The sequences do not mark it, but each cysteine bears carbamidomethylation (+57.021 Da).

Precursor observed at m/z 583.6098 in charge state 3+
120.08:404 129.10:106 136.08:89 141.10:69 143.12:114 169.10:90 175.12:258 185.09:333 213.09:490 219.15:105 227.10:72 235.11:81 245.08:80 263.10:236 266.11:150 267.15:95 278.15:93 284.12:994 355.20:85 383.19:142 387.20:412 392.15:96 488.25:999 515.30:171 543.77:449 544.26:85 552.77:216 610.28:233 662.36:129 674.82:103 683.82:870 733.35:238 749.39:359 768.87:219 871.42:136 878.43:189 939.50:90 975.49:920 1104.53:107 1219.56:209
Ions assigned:
mz,ion
175.12,y1 +R
387.20,y3 +PD
515.30,y4 +K
662.36,y5 +F
749.39,y6 +S
878.43,y7 +E
975.49,y8 +P
488.25,y8^2
1104.53,y9 +E
552.77,y9^2
1219.56,y10 +D
610.28,y10^2
683.82,y11^2 +F
733.35,y12^2 +V
768.87,y13^2 +A
213.09,b2 +DP
284.12,b3 +A
383.19,b4 +V
543.77,y9-18^2
544.26,y9-17^2
674.82,y11-18^2
266.11,b3-18
185.09,a2
355.20,a4
141.10,internal-PA-28
169.10,internal-PA
227.10,internal-EP
235.11,internal-SF
245.08,internal-DE
263.10,internal-FD
392.15,internal-FDE
120.08,immonium F
Top hit: DPAVFDEPESFKPDR
Match probability: 0.99
Mods: none; Monoisotopic mass: 1747.8053 Da; Precursor error: +1.3 ppm; Matched intensity: 92%; Bonds covered: 12 of 14; Protein match: Uncharacterized protein (KIW84_057316, A0A9D5ANP0); Residues: 410-424; Neutral mass: 1747.808 Da; Residues whose order the peaks leave open: D1-P2, P13-D14

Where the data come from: Sample source (organism): Lathyrus oleraceus. Conditions of this sample: material: chloroplast membrane fraction; extract: sucrose gradient membrane fraction, in-gel tryptic digest. Enzyme: trypsin. What were the spectra measured on? Orbitrap Eclipse.